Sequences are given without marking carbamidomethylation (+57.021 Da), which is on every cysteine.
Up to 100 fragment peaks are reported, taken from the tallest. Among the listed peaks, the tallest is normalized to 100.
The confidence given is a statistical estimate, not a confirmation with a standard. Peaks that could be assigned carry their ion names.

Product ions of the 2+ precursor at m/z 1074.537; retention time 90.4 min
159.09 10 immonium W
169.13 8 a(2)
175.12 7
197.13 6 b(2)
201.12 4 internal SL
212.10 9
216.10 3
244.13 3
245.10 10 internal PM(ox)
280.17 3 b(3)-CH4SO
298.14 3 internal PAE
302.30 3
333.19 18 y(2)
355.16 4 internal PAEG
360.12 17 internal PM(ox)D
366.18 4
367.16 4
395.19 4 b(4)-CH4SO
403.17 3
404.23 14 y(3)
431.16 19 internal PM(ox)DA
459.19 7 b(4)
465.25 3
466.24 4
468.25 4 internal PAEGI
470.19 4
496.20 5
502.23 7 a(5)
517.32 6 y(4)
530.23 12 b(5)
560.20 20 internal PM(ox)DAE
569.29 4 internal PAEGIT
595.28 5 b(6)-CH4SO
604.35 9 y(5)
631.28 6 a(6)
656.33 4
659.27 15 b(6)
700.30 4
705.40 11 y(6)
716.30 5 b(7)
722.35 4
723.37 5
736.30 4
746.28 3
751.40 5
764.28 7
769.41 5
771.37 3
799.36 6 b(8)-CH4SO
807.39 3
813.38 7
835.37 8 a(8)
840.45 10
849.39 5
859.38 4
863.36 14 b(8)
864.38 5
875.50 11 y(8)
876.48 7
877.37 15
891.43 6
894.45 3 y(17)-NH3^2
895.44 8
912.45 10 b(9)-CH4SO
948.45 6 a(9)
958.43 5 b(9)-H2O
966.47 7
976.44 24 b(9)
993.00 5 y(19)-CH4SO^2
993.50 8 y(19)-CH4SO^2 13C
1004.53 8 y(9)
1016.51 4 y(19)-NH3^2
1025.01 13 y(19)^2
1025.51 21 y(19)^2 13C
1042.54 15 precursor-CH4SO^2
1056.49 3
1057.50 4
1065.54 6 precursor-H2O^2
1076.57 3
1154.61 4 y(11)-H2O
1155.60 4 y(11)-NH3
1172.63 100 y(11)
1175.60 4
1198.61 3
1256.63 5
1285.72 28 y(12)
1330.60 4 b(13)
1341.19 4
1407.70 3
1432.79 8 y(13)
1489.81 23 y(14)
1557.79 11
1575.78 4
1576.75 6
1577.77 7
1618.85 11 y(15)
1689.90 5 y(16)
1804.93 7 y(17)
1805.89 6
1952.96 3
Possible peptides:
1) VPM(ox)DAEGFLPAEGITSLAWK	99%
Formula: C98H150N22O30S; Calculated mass: 2147.0609 Da; Share of listed intensity explained: 71%; Cleavages seen: 17 of 19; Observed mass: 2147.059 Da; Order not shown by the fragments: P10-A11, W19-K20

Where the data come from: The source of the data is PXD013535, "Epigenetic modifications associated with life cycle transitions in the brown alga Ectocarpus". The sample under study is from Ectocarpus siliculosus. Conditions of this sample: strain: Ec32; material: histones from isolated nuclei; extract: acid-extracted histones, SDS-PAGE gel band, protease digest. Cleaved with trypsin. Instrument = Q Exactive HF-X; fragmentation = HCD.